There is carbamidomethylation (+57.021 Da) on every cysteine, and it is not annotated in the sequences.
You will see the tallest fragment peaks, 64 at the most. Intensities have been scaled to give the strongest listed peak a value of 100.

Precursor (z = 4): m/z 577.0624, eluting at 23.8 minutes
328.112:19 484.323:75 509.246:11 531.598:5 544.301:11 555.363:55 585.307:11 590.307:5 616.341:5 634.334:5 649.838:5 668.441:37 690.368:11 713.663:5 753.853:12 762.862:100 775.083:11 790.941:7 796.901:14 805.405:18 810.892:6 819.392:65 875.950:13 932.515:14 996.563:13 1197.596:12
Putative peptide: SKRGNFKDTYPDDLLAPVLR
Chance of being right: 0.90
Other possibilities: none
Mods: none; Error: -0.9 ppm; Share of listed intensity explained: 75%; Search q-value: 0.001; Order taken from the database: S1-F6, K7-Y10, P11-D13, P17-R20
Marked peaks: 762.862 b13++ | 484.323 y4 | 819.392 b14++ | 555.363 y5 | 668.441 y6 | 328.112 internal PDD | 875.950 b15++ | 753.853 b13-H2O++ | 1197.596 b10 | 690.368 b6 | 810.892 b14-NH3++ | 590.307 b10-H2O++

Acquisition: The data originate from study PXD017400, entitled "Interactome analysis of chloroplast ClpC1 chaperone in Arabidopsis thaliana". Sample species: Arabidopsis thaliana. The sample: material: rosette leaf, StrepTactin affinity eluate. Proteolytic enzyme: trypsin. Spectra were acquired on Q Exactive.